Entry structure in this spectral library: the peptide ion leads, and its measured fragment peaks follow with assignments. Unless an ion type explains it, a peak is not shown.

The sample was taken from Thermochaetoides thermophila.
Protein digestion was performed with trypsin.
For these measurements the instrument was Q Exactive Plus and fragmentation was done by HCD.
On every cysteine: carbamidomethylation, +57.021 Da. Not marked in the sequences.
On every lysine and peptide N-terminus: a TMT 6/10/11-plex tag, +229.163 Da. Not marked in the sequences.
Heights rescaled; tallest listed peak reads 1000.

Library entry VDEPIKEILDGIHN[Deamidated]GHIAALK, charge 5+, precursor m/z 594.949
• mz: 110.071 | rel: 351 | ion: Imm-H
• mz: 230.170 | rel: 245 | ion: whole tag
• mz: 310.114 | rel: 90 | ion: internal-HN[Deamidated]G
• mz: 376.275 | rel: 747 | ion: y1
• mz: 423.197 | rel: 65 | ion: internal-DGIH
• mz: 444.265 | rel: 153 | ion: b2
• mz: 447.172 | rel: 85 | ion: internal-HN[Deamidated]GH
• mz: 489.359 | rel: 621 | ion: y2
• mz: 560.396 | rel: 1000 | ion: y3
• mz: 570.854 | rel: 270 | ion: b6++
• mz: 573.307 | rel: 333 | ion: b3
• mz: 631.433 | rel: 820 | ion: y4
• mz: 635.375 | rel: 570 | ion: b7++
• mz: 640.039 | rel: 149 | ion: b13+++
• mz: 691.917 | rel: 201 | ion: b8++
• mz: 697.387 | rel: 146 | ion: b15+++
• mz: 697.722 | rel: 230 | ion: b15+++ M+1
• mz: 743.075 | rel: 838 | ion: b16+++
• mz: 744.515 | rel: 100 | ion: y5
• mz: 748.460 | rel: 113 | ion: b9++
• mz: 794.950 | rel: 62 | ion: y13++
• mz: 795.449 | rel: 80 | ion: y13++ M+1
• mz: 804.447 | rel: 65 | ion: b18+++
• mz: 805.973 | rel: 558 | ion: b10++
• mz: 834.484 | rel: 419 | ion: b11++
• mz: 891.025 | rel: 321 | ion: b12++
• mz: 959.554 | rel: 141 | ion: b13++
• mz: 1045.583 | rel: 76 | ion: b15++
Certainty: 95%

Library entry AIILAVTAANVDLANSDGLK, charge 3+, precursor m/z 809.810
• mz: 230.170 | rel: 547 | ion: whole tag
• mz: 376.275 | rel: 1000 | ion: y1
• mz: 546.380 | rel: 508 | ion: y3
• mz: 640.459 | rel: 341 | ion: b4
• mz: 661.409 | rel: 204 | ion: y4
• mz: 711.496 | rel: 737 | ion: b5
• mz: 748.439 | rel: 287 | ion: y5
• mz: 862.482 | rel: 498 | ion: y6
• mz: 911.614 | rel: 198 | ion: b7
• mz: 933.516 | rel: 383 | ion: y7
• mz: 1161.628 | rel: 370 | ion: y9
Certainty: 99%

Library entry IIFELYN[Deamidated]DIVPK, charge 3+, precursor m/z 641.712
• mz: 102.055 | rel: 11 | ion: Imm-E
• mz: 120.080 | rel: 37 | ion: Imm-F
• mz: 136.075 | rel: 211 | ion: Imm-Y
• mz: 230.169 | rel: 83 | ion: whole tag
• mz: 231.060 | rel: 23 | ion: internal-N[Deamidated]D
• mz: 237.167 | rel: 120 | ion: y2++
• mz: 315.258 | rel: 17 | ion: a1
• mz: 343.253 | rel: 53 | ion: b1
• mz: 344.144 | rel: 30 | ion: internal-N[Deamidated]DI
• mz: 376.274 | rel: 173 | ion: y1
• mz: 394.123 | rel: 89 | ion: internal-YN[Deamidated]D
• mz: 456.337 | rel: 78 | ion: b2
• mz: 473.327 | rel: 1000 | ion: y2
• mz: 507.205 | rel: 15 | ion: internal-LYN[Deamidated]D
• mz: 572.395 | rel: 126 | ion: y3
• mz: 603.405 | rel: 68 | ion: b3
• mz: 685.479 | rel: 39 | ion: y4
• mz: 704.452 | rel: 31 | ion: a4
• mz: 732.448 | rel: 392 | ion: b4
• mz: 800.506 | rel: 22 | ion: y5
• mz: 817.537 | rel: 26 | ion: a5
• mz: 827.521 | rel: 13 | ion: b5-H2O
• mz: 845.531 | rel: 412 | ion: b5
• mz: 915.533 | rel: 49 | ion: y6
• mz: 980.601 | rel: 12 | ion: a6
• mz: 1008.594 | rel: 95 | ion: b6
• mz: 1123.620 | rel: 15 | ion: b7
• mz: 1220.638 | rel: 14 | ion: b8-H2O
• mz: 1238.647 | rel: 232 | ion: b8
• mz: 1351.732 | rel: 28 | ion: b9
Certainty: 99%